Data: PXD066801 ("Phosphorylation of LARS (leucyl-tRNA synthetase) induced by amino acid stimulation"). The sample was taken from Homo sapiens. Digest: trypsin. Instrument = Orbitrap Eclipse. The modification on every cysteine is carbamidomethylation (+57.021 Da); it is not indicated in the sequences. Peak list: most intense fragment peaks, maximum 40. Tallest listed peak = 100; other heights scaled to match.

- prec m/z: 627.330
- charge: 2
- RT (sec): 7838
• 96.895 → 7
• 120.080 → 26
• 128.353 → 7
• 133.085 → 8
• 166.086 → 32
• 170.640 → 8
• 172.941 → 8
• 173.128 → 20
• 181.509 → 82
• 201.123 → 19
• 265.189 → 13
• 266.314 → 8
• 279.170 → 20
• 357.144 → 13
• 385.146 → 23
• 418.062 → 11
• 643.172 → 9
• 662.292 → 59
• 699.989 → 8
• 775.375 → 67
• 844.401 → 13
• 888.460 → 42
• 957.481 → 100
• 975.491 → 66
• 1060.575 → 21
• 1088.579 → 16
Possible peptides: {"NRFEDILSLF": 0.99}
Modifications: none
Elemental formula: C58H88N14O17
Calculated monoisotopic mass: 1252.6452 Da
Cleavages seen: 5 of 9
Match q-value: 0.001
Protein: Fanconi anemia group I protein (FANCI, Q9NVI1)
Species: Homo sapiens
Neutral mass: 1252.645 Da
Assignments:
166.086: y1
279.170: y2
662.292: b5
775.375: b6
888.460: b7
975.491: b8
1088.579: b9
957.481: b8-H2O
1060.575: a9
173.128: int. LS-CO
201.123: int. LS
120.080: immonium F